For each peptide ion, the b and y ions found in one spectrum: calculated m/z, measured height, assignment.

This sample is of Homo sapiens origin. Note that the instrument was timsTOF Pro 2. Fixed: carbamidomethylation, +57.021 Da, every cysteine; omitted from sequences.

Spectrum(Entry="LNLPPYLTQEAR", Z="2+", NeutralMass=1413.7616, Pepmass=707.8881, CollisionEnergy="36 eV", m_z=[228.134, 341.218, 375.199, 438.271, 503.257, 604.305, 698.387, 717.389, 880.452, 912.519, 977.505, 1074.558, 1187.642], int=[100, 48, 24, 6, 29, 25, 13, 68, 35, 7, 35, 36, 14], label=["b2", "b3", "y3", "b4", "y4", "y5", "b6", "y6", "y7", "b8", "y8", "y9", "y10"])

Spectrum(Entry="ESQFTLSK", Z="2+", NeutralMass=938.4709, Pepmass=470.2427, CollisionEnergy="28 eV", m_z=[234.145, 347.229, 448.277, 492.209, 595.345, 723.404, 810.436], int=[87, 76, 49, 27, 100, 38, 48], label=["y2", "y3", "y4", "b4", "y5", "y6", "y7"])

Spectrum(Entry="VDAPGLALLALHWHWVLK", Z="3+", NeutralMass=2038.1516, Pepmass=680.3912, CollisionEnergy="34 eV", m_z=[215.103, 260.197, 286.140, 359.265, 383.193, 434.745, 440.214, 503.275, 545.345, 559.817, 586.345, 595.335, 624.335, 651.877, 682.404, 708.419, 743.938, 747.914, 800.480, 828.990, 840.954, 868.483, 877.517, 913.035, 970.549, 1005.542, 1118.626, 1189.663], int=[36, 20, 13, 22, 40, 19, 21, 46, 23, 21, 17, 19, 9, 21, 15, 33, 20, 13, 24, 58, 14, 8, 100, 11, 18, 20, 4, 19], label=["b2", "y2", "b3", "y3", "b4", "y6++", "b5", "y7++", "y4", "y8++", "b12++", "y9++", "b7", "y10++", "y5", "y11++", "y12++", "b14++", "y13++", "y14++", "b15++", "y6", "y15++", "y16++", "y17++", "y7", "y8", "y9"])

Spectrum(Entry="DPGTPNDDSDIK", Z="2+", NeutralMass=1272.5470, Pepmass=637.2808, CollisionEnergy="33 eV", m_z=[213.087, 260.197, 270.108, 371.156, 692.310, 806.353, 812.306, 899.338, 903.405, 1061.475], int=[64, 27, 84, 86, 23, 77, 55, 82, 100, 30], label=["b2", "y2", "b3", "b4", "y6", "y7", "b8", "b9", "y8", "y10"])

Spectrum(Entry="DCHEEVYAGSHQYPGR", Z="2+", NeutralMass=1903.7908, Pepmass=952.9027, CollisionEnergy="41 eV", m_z=[329.193, 492.257, 542.166, 620.315, 671.209, 770.277, 901.427, 933.341, 1285.490], int=[94, 21, 100, 77, 21, 48, 56, 67, 21], label=["y3", "y4", "b4", "y5", "b5", "b6", "y8", "b7", "b11"])

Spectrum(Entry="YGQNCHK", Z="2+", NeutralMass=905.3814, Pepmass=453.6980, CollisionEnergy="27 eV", m_z=[284.172, 349.151, 444.202, 463.194, 558.245, 686.304, 743.325], int=[38, 18, 39, 34, 29, 39, 100], label=["y2", "b3", "y3", "b4", "y4", "y5", "y6"])

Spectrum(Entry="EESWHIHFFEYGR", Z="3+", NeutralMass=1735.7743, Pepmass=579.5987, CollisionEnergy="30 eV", m_z=[232.140, 259.092, 336.161, 346.124, 395.204, 409.695, 460.206, 478.225, 524.246, 533.741, 534.767, 603.296, 607.275, 669.263, 671.315, 696.336, 739.852, 804.373, 818.383, 919.406, 955.442, 1068.526], int=[30, 19, 76, 19, 35, 35, 27, 62, 34, 25, 33, 100, 20, 22, 52, 27, 60, 16, 49, 14, 13, 22], label=["y2", "b2", "y5++", "b3", "y3", "y6++", "b7++", "y7++", "y4", "b8++", "y8++", "y9++", "b9++", "b5", "y5", "y10++", "y11++", "y12++", "y6", "b7", "y7", "y8"])

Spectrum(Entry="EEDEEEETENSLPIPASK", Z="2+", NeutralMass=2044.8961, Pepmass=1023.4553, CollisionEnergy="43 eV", m_z=[234.145, 259.092, 305.182, 374.119, 402.235, 503.162, 515.319, 612.372, 632.205, 725.456, 761.247, 812.488, 890.290, 926.531, 991.337, 1055.573, 1120.380, 1156.621, 1285.663, 1321.455], int=[36, 18, 8, 12, 100, 11, 13, 64, 19, 12, 11, 16, 4, 21, 10, 4, 17, 21, 5, 12], label=["y2", "b2", "y3", "b3", "y4", "b4", "y5", "y6", "b5", "y7", "b6", "y8", "b7", "y9", "b8", "y10", "b9", "y11", "y12", "b11"])

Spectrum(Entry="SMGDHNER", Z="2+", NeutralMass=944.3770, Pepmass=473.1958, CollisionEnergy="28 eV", m_z=[219.080, 304.162, 418.204, 528.187, 555.263, 670.290, 727.312, 771.273, 858.352], int=[17, 36, 94, 17, 52, 57, 100, 37, 33], label=["b2", "y2", "y3", "b5", "y4", "y5", "y6", "b7", "y7"])

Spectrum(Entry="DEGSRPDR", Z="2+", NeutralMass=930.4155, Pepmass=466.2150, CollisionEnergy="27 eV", m_z=[245.077, 302.098, 387.199, 642.284, 687.353, 757.311], int=[45, 17, 100, 93, 81, 57], label=["b2", "b3", "y3", "b6", "y6", "b7"])

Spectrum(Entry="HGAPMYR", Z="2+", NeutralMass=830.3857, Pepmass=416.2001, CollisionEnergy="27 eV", m_z=[195.088, 469.223, 566.276, 637.313, 694.334], int=[100, 73, 93, 15, 28], label=["b2", "y3", "y4", "y5", "y6"])

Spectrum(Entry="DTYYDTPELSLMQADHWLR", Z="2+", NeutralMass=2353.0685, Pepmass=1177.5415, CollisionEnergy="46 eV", m_z=[380.145, 474.282, 543.209, 611.341, 658.235, 726.368, 759.283, 925.464, 1098.463, 1169.588], int=[16, 67, 81, 16, 16, 34, 100, 86, 16, 38], label=["b3", "y3", "b4", "y4", "b5", "y5", "b6", "y7", "b9", "y9"])